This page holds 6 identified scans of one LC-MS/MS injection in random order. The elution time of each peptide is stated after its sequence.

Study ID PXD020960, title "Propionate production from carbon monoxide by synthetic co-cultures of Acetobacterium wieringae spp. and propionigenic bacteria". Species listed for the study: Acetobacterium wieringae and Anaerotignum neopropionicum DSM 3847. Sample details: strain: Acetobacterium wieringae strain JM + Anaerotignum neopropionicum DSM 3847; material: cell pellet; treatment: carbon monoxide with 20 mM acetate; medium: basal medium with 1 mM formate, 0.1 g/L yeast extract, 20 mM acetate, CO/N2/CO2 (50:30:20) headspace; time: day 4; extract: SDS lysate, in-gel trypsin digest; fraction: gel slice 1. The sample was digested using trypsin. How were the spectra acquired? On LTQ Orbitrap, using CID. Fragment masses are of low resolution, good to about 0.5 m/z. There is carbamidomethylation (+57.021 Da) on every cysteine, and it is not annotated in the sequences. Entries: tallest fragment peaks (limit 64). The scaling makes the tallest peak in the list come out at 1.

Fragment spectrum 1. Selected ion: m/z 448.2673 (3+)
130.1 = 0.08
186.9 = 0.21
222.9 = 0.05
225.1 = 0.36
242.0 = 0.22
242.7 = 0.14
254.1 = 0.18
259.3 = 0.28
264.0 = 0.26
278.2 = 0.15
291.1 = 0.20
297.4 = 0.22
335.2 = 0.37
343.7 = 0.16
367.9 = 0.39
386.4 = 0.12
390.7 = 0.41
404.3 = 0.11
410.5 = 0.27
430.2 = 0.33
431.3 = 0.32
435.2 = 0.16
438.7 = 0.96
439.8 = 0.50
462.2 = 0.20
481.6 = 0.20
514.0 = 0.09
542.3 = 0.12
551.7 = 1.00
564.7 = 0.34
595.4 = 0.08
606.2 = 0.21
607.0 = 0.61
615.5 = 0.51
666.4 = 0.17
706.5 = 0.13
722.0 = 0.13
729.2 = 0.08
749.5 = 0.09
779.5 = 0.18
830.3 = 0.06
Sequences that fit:
#1 IQKPQAIELFR | 99%
Assigned peaks:
130.1 = 0.08 [?]
186.9 = 0.21 [?]
222.9 = 0.05 [?]
225.1 = 0.36 [?]
242.0 = 0.22 [?]
242.7 = 0.14 [?]
254.1 = 0.18 [?]
259.3 = 0.28 [?]
264.0 = 0.26 [?]
278.2 = 0.15 [?]
291.1 = 0.20 [?]
297.4 = 0.22 [?]
335.2 = 0.37 [?]
343.7 = 0.16 [?]
367.9 = 0.39 [y9+++]
386.4 = 0.12 [?]
390.7 = 0.41 [b7++]
404.3 = 0.11 [?]
410.5 = 0.27 [?]
430.2 = 0.33 [?]
431.3 = 0.32 [?]
435.2 = 0.16 [y3]
438.7 = 0.96 [y7++]
439.8 = 0.50 [?]
462.2 = 0.20 [?]
481.6 = 0.20 [?]
514.0 = 0.09 [?]
542.3 = 0.12 [?]
551.7 = 1.00 [y9++]
564.7 = 0.34 [?]
595.4 = 0.08 [b5]
606.2 = 0.21 [?]
607.0 = 0.61 [?]
615.5 = 0.51 [y10++]
666.4 = 0.17 [b6]
706.5 = 0.13 [?]
722.0 = 0.13 [?]
729.2 = 0.08 [?]
749.5 = 0.09 [?]
779.5 = 0.18 [b7]
830.3 = 0.06 [?]
Recorded at 28.6 min

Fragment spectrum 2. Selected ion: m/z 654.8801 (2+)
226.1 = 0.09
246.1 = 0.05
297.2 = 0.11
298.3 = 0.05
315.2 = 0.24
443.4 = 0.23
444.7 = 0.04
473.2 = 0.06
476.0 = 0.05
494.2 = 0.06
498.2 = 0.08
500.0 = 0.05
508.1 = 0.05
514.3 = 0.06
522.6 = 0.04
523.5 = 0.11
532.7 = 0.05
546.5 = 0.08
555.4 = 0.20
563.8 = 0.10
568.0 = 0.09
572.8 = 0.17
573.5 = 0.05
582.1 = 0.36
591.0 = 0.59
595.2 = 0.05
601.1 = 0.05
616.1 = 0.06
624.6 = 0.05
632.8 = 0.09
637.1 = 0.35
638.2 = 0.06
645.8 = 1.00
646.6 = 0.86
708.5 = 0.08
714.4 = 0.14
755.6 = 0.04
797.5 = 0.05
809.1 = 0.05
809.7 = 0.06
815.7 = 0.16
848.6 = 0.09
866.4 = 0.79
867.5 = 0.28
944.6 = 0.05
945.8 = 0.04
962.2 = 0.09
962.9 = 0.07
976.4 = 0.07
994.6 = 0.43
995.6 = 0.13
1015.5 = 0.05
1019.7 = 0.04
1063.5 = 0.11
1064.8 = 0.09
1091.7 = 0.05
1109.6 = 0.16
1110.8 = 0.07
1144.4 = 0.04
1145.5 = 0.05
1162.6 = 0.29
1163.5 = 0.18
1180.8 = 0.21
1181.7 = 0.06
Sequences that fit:
#1 KADKGTLTFTVK | 99%
Assigned peaks:
226.1 = 0.09 [?]
246.1 = 0.05 [y2]
297.2 = 0.11 [b3-H2O]
298.3 = 0.05 [?]
315.2 = 0.24 [b3]
443.4 = 0.23 [b4]
444.7 = 0.04 [?]
473.2 = 0.06 [?]
476.0 = 0.05 [?]
494.2 = 0.06 [y4]
498.2 = 0.08 [?]
500.0 = 0.05 [?]
508.1 = 0.05 [?]
514.3 = 0.06 [?]
522.6 = 0.04 [?]
523.5 = 0.11 [?]
532.7 = 0.05 [?]
546.5 = 0.08 [?]
555.4 = 0.20 [y10++]
563.8 = 0.10 [?]
568.0 = 0.09 [?]
572.8 = 0.17 [?]
573.5 = 0.05 [?]
582.1 = 0.36 [b11++ or y11-H2O++]
591.0 = 0.59 [y11++]
595.2 = 0.05 [y5]
601.1 = 0.05 [b6]
616.1 = 0.06 [?]
624.6 = 0.05 [?]
632.8 = 0.09 [?]
637.1 = 0.35 [?]
638.2 = 0.06 [?]
645.8 = 1.00 [p-H2O++]
646.6 = 0.86 [?]
708.5 = 0.08 [y6]
714.4 = 0.14 [b7]
755.6 = 0.04 [?]
797.5 = 0.05 [b8-H2O]
809.1 = 0.05 [?]
809.7 = 0.06 [?]
815.7 = 0.16 [b8]
848.6 = 0.09 [y8-H2O]
866.4 = 0.79 [y8]
867.5 = 0.28 [y8 isotope]
944.6 = 0.05 [b9-H2O]
945.8 = 0.04 [?]
962.2 = 0.09 [?]
962.9 = 0.07 [?]
976.4 = 0.07 [?]
994.6 = 0.43 [y9]
995.6 = 0.13 [y9 isotope]
1015.5 = 0.05 [?]
1019.7 = 0.04 [?]
1063.5 = 0.11 [b10]
1064.8 = 0.09 [?]
1091.7 = 0.05 [y10-H2O]
1109.6 = 0.16 [y10]
1110.8 = 0.07 [y10 isotope]
1144.4 = 0.04 [?]
1145.5 = 0.05 [b11-NH3]
1162.6 = 0.29 [b11]
1163.5 = 0.18 [b11 isotope]
1180.8 = 0.21 [y11]
1181.7 = 0.06 [y11 isotope]
Recorded at 18.3 min

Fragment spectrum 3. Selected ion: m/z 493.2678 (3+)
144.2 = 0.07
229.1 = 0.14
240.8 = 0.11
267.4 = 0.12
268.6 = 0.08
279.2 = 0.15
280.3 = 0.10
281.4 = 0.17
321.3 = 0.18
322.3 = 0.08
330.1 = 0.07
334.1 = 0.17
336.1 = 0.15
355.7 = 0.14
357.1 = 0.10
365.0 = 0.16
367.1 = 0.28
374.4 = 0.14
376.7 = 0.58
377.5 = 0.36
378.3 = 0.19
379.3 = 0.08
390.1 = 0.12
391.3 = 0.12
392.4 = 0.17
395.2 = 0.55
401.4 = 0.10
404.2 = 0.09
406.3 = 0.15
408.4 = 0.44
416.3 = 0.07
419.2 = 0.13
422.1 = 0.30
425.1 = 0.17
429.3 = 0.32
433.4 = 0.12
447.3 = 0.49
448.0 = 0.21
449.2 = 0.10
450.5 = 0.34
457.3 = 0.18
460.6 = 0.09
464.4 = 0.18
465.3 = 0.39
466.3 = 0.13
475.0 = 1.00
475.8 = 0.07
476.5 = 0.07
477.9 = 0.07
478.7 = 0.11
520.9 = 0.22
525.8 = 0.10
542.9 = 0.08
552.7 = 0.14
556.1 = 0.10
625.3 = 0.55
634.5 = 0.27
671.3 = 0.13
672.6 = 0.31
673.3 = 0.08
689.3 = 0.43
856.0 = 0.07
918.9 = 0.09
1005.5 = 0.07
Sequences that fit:
#1 DLFVNTVESVLNK | 99%
Assigned peaks:
144.2 = 0.07 [?]
229.1 = 0.14 [b2]
240.8 = 0.11 [?]
267.4 = 0.12 [?]
268.6 = 0.08 [?]
279.2 = 0.15 [?]
280.3 = 0.10 [?]
281.4 = 0.17 [?]
321.3 = 0.18 [?]
322.3 = 0.08 [?]
330.1 = 0.07 [?]
334.1 = 0.17 [?]
336.1 = 0.15 [?]
355.7 = 0.14 [?]
357.1 = 0.10 [?]
365.0 = 0.16 [?]
367.1 = 0.28 [?]
374.4 = 0.14 [y3]
376.7 = 0.58 [?]
377.5 = 0.36 [?]
378.3 = 0.19 [?]
379.3 = 0.08 [?]
390.1 = 0.12 [?]
391.3 = 0.12 [?]
392.4 = 0.17 [?]
395.2 = 0.55 [b7++ or y7++]
401.4 = 0.10 [?]
404.2 = 0.09 [?]
406.3 = 0.15 [?]
408.4 = 0.44 [?]
416.3 = 0.07 [?]
419.2 = 0.13 [?]
422.1 = 0.30 [?]
425.1 = 0.17 [?]
429.3 = 0.32 [?]
433.4 = 0.12 [?]
447.3 = 0.49 [?]
448.0 = 0.21 [?]
449.2 = 0.10 [?]
450.5 = 0.34 [?]
457.3 = 0.18 [b4-H2O]
460.6 = 0.09 [?]
464.4 = 0.18 [?]
465.3 = 0.39 [?]
466.3 = 0.13 [?]
475.0 = 1.00 [?]
475.8 = 0.07 [?]
476.5 = 0.07 [?]
477.9 = 0.07 [?]
478.7 = 0.11 [?]
520.9 = 0.22 [?]
525.8 = 0.10 [?]
542.9 = 0.08 [y10-H2O++]
552.7 = 0.14 [b10++]
556.1 = 0.10 [?]
625.3 = 0.55 [y11++]
634.5 = 0.27 [?]
671.3 = 0.13 [?]
672.6 = 0.31 [?]
673.3 = 0.08 [?]
689.3 = 0.43 [y6]
856.0 = 0.07 [?]
918.9 = 0.09 [?]
1005.5 = 0.07 [b9]
Recorded at 50.0 min

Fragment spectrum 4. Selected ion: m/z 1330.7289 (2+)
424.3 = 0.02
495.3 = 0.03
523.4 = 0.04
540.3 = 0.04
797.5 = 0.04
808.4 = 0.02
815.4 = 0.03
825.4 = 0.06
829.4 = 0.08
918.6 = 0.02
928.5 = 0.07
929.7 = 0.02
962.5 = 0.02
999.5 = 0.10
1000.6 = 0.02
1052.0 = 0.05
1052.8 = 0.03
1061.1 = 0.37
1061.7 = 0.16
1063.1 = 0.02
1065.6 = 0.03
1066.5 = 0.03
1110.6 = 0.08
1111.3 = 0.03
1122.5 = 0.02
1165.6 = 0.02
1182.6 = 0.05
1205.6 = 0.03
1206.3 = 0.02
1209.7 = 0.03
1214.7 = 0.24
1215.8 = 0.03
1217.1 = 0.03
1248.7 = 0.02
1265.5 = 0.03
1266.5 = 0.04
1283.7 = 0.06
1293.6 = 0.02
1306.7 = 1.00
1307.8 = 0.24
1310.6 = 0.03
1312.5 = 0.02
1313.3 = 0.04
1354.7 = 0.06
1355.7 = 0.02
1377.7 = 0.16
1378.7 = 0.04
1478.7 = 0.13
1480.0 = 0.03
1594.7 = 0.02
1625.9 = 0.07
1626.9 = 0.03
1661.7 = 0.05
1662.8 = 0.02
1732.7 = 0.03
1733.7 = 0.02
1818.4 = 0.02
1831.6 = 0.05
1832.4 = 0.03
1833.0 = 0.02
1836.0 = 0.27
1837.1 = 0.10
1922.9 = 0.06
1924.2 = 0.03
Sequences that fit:
#1 GAVNVVPTSPLFTAPPIAVNTNEPVR | 99%
Assigned peaks:
424.3 = 0.02 [b5-NH3]
495.3 = 0.03 [?]
523.4 = 0.04 [b6-NH3]
540.3 = 0.04 [b6]
797.5 = 0.04 [a9]
808.4 = 0.02 [b9-NH3]
815.4 = 0.03 [?]
825.4 = 0.06 [b9]
829.4 = 0.08 [y7]
918.6 = 0.02 [?]
928.5 = 0.07 [y8]
929.7 = 0.02 [y8 isotope]
962.5 = 0.02 [?]
999.5 = 0.10 [y9]
1000.6 = 0.02 [y9 isotope]
1052.0 = 0.05 [?]
1052.8 = 0.03 [?]
1061.1 = 0.37 [y20++]
1061.7 = 0.16 [?]
1063.1 = 0.02 [?]
1065.6 = 0.03 [?]
1066.5 = 0.03 [?]
1110.6 = 0.08 [y21++]
1111.3 = 0.03 [?]
1122.5 = 0.02 [?]
1165.6 = 0.02 [b12-NH3]
1182.6 = 0.05 [b12]
1205.6 = 0.03 [?]
1206.3 = 0.02 [?]
1209.7 = 0.03 [y11]
1214.7 = 0.24 [?]
1215.8 = 0.03 [?]
1217.1 = 0.03 [y23++]
1248.7 = 0.02 [?]
1265.5 = 0.03 [?]
1266.5 = 0.04 [?]
1283.7 = 0.06 [b13]
1293.6 = 0.02 [?]
1306.7 = 1.00 [y12]
1307.8 = 0.24 [y12 isotope]
1310.6 = 0.03 [?]
1312.5 = 0.02 [?]
1313.3 = 0.04 [?]
1354.7 = 0.06 [b14]
1355.7 = 0.02 [b14 isotope]
1377.7 = 0.16 [y13]
1378.7 = 0.04 [y13 isotope]
1478.7 = 0.13 [y14]
1480.0 = 0.03 [?]
1594.7 = 0.02 [?]
1625.9 = 0.07 [y15]
1626.9 = 0.03 [y15 isotope]
1661.7 = 0.05 [?]
1662.8 = 0.02 [?]
1732.7 = 0.03 [?]
1733.7 = 0.02 [?]
1818.4 = 0.02 [?]
1831.6 = 0.05 [?]
1832.4 = 0.03 [?]
1833.0 = 0.02 [?]
1836.0 = 0.27 [y17]
1837.1 = 0.10 [y17 isotope]
1922.9 = 0.06 [y18]
1924.2 = 0.03 [?]
Recorded at 42.1 min

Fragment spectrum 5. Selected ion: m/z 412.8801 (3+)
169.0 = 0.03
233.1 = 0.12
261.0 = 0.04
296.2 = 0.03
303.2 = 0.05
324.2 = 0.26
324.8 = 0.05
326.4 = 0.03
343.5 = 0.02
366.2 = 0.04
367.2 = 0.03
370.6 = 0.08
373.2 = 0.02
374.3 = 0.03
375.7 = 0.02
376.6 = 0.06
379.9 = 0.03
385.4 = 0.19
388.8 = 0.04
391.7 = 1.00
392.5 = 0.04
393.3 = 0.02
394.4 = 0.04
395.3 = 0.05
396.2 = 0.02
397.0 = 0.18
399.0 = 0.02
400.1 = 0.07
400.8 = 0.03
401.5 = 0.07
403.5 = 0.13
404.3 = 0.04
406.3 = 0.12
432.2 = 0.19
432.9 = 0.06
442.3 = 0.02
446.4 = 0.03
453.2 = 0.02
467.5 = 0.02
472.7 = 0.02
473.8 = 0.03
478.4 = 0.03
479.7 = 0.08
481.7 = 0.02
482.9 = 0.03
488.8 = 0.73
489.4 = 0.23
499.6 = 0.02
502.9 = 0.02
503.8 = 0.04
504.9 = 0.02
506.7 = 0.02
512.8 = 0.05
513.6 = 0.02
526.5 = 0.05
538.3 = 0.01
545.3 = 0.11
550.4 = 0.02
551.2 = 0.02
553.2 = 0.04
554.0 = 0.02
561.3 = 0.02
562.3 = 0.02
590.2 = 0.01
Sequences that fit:
#1 M[Oxidation]ILSESKEQR | 99%
Assigned peaks:
169.0 = 0.03 [?]
233.1 = 0.12 [a2]
261.0 = 0.04 [b2]
296.2 = 0.03 [?]
303.2 = 0.05 [y2]
324.2 = 0.26 [y5++]
324.8 = 0.05 [?]
326.4 = 0.03 [?]
343.5 = 0.02 [?]
366.2 = 0.04 [?]
367.2 = 0.03 [?]
370.6 = 0.08 [?]
373.2 = 0.02 [?]
374.3 = 0.03 [b3]
375.7 = 0.02 [?]
376.6 = 0.06 [?]
379.9 = 0.03 [?]
385.4 = 0.19 [?]
388.8 = 0.04 [?]
391.7 = 1.00 [?]
392.5 = 0.04 [?]
393.3 = 0.02 [?]
394.4 = 0.04 [?]
395.3 = 0.05 [?]
396.2 = 0.02 [?]
397.0 = 0.18 [?]
399.0 = 0.02 [?]
400.1 = 0.07 [?]
400.8 = 0.03 [?]
401.5 = 0.07 [?]
403.5 = 0.13 [b7++]
404.3 = 0.04 [?]
406.3 = 0.12 [?]
432.2 = 0.19 [y3]
432.9 = 0.06 [?]
442.3 = 0.02 [?]
446.4 = 0.03 [?]
453.2 = 0.02 [?]
467.5 = 0.02 [?]
472.7 = 0.02 [?]
473.8 = 0.03 [?]
478.4 = 0.03 [?]
479.7 = 0.08 [y8-H2O++]
481.7 = 0.02 [?]
482.9 = 0.03 [?]
488.8 = 0.73 [y8++]
489.4 = 0.23 [?]
499.6 = 0.02 [?]
502.9 = 0.02 [?]
503.8 = 0.04 [?]
504.9 = 0.02 [?]
506.7 = 0.02 [?]
512.8 = 0.05 [?]
513.6 = 0.02 [?]
526.5 = 0.05 [?]
538.3 = 0.01 [?]
545.3 = 0.11 [y9++]
550.4 = 0.02 [?]
551.2 = 0.02 [?]
553.2 = 0.04 [?]
554.0 = 0.02 [?]
561.3 = 0.02 [?]
562.3 = 0.02 [?]
590.2 = 0.01 [?]
Recorded at 11.0 min

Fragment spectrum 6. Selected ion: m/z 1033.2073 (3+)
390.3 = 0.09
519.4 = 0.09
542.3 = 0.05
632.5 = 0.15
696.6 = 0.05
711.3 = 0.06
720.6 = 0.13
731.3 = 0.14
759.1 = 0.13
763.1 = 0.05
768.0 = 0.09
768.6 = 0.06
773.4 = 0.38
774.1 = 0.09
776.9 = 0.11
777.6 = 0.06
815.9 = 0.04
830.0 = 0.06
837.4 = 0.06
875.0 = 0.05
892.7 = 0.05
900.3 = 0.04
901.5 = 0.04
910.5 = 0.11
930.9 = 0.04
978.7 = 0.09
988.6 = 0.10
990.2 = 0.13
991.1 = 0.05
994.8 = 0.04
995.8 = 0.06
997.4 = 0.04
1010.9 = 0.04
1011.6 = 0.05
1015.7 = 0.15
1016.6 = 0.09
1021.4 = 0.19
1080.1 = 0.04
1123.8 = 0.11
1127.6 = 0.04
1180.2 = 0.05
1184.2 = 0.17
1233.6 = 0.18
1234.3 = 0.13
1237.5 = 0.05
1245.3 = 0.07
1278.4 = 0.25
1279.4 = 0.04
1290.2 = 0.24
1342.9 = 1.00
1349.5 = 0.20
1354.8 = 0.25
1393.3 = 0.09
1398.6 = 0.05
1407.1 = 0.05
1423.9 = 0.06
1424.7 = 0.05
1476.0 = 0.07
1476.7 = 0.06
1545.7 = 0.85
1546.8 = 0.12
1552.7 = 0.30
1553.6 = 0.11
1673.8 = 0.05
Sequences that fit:
#1 KAGPSTPVEISGLSDIPVAGDDFIVLENEK | 99%
Assigned peaks:
390.3 = 0.09 [y3]
519.4 = 0.09 [?]
542.3 = 0.05 [b6]
632.5 = 0.15 [y5]
696.6 = 0.05 [?]
711.3 = 0.06 [b15-H2O++]
720.6 = 0.13 [b15++]
731.3 = 0.14 [y6]
759.1 = 0.13 [?]
763.1 = 0.05 [?]
768.0 = 0.09 [b16-H2O++]
768.6 = 0.06 [?]
773.4 = 0.38 [y14++]
774.1 = 0.09 [?]
776.9 = 0.11 [b16++]
777.6 = 0.06 [?]
815.9 = 0.04 [?]
830.0 = 0.06 [y15++]
837.4 = 0.06 [?]
875.0 = 0.05 [b18++]
892.7 = 0.05 [?]
900.3 = 0.04 [?]
901.5 = 0.04 [b19-H2O++]
910.5 = 0.11 [b19++]
930.9 = 0.04 [y17++]
978.7 = 0.09 [?]
988.6 = 0.10 [?]
990.2 = 0.13 [?]
991.1 = 0.05 [?]
994.8 = 0.04 [?]
995.8 = 0.06 [?]
997.4 = 0.04 [?]
1010.9 = 0.04 [?]
1011.6 = 0.05 [?]
1015.7 = 0.15 [?]
1016.6 = 0.09 [?]
1021.4 = 0.19 [?]
1080.1 = 0.04 [?]
1123.8 = 0.11 [?]
1127.6 = 0.04 [b23++]
1180.2 = 0.05 [?]
1184.2 = 0.17 [b24++]
1233.6 = 0.18 [b25++]
1234.3 = 0.13 [?]
1237.5 = 0.05 [b13]
1245.3 = 0.07 [?]
1278.4 = 0.25 [y11 or y24++]
1279.4 = 0.04 [?]
1290.2 = 0.24 [b26++]
1342.9 = 1.00 [?]
1349.5 = 0.20 [y12]
1354.8 = 0.25 [b27++]
1393.3 = 0.09 [?]
1398.6 = 0.05 [?]
1407.1 = 0.05 [?]
1423.9 = 0.06 [?]
1424.7 = 0.05 [?]
1476.0 = 0.07 [?]
1476.7 = 0.06 [?]
1545.7 = 0.85 [y14]
1546.8 = 0.12 [y14 isotope]
1552.7 = 0.30 [b16]
1553.6 = 0.11 [b16 isotope]
1673.8 = 0.05 [?]
Recorded at 45.0 min